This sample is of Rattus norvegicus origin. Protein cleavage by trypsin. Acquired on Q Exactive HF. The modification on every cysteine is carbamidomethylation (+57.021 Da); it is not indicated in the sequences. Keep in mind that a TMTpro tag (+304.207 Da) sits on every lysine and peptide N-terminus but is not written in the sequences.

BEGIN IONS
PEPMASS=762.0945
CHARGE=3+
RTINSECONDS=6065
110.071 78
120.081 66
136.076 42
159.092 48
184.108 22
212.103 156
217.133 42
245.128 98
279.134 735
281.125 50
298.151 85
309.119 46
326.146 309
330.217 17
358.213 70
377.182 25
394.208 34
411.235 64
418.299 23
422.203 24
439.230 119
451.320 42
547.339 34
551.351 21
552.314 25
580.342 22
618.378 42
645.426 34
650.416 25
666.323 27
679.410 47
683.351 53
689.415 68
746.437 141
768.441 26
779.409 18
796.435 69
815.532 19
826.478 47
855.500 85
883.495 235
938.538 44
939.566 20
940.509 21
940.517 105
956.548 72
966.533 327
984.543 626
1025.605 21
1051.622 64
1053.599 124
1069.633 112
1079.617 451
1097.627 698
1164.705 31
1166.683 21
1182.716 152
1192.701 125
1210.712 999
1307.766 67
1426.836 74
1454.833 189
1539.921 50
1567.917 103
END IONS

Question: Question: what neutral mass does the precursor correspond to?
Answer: 2283.262 Da. Working: subtract the proton mass 1.00728 from the m/z, then multiply by 3.

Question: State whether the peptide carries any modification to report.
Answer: No, none to report.

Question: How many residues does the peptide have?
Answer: The peptide has 18 residues.

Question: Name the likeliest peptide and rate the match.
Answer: LEAAGHTLIPFLPNNIPY (prob. 99%)

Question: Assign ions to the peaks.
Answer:
110.071 → Imm-H
120.081 → Imm-F
136.076 → Imm-Y
184.108 → int(PN-CO)
212.103 → int(PN)
217.133 → int(PF-CO)
245.128 → int(PF)
279.134 → y2
326.146 → int(PNN)
358.213 → int(IPF)
418.299 → b1
439.230 → int(LPNN)
547.339 → b2
618.378 → b3
683.351 → int(PFLPNN)
689.415 → b4
746.437 → b5
855.500 → a6
883.495 → b6
956.548 → a7
966.533 → b7-H2O
984.543 → b7
1069.633 → a8
1079.617 → b8-H2O
1097.627 → b8
1182.716 → a9
1192.701 → b9-H2O
1210.712 → b9
1307.766 → b10
1426.836 → a11
1454.833 → b11
1539.921 → a12
1567.917 → b12

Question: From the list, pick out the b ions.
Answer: b1, b2, b3, b4, b5, b6, b7, b8, b9, b10, b11 and b12.

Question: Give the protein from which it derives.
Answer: Fatty-acid amide hydrolase 1 (Faah, P97612), residues 353 to 370.

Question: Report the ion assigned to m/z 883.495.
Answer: The peak at m/z 883.495 comes from b6, that is, the first 6 residues (LEAAGH), charge 1+.

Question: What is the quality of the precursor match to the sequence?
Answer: Calc. m/z 762.0935, error +1.3 ppm.